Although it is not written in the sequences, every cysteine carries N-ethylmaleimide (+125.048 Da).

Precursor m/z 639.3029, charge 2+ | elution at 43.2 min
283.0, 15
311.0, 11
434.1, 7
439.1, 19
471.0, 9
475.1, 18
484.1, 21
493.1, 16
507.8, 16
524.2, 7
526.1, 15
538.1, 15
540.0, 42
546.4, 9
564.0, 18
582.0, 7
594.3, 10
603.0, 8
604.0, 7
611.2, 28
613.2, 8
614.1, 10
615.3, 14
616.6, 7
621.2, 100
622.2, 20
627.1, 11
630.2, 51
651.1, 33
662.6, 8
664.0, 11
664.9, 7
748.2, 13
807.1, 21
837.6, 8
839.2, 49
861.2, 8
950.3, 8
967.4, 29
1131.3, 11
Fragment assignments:
493.1: y4
564.0: y5 +A
651.1: y6 +S
839.2: y8 +GM
967.4: y9 +Q
484.1: y9++
311.0: b2 +YF
439.1: b3 +Q
627.1: b5 +GM
1131.3: b10
950.3: y9-NH3
283.0: a2
475.1: y4-H2O or y9-H2O++
630.2: precursor-H2O++
Sequence: YFQGMSAAQFK (very high)
PTMs: none
Elemental formula: C59H84N14O16S
Share of listed intensity explained: 43%
Bonds covered: 6 of 10
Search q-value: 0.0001
Residues the ladder does not order: Y1-F2, G4-M5, A8-F10

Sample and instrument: Proteolysis was carried out with trypsin. The measurements used Orbitrap Fusion Lumos as the mass spectrometer and CID for fragmentation. MS2 resolution: low (0.5 m/z tolerance).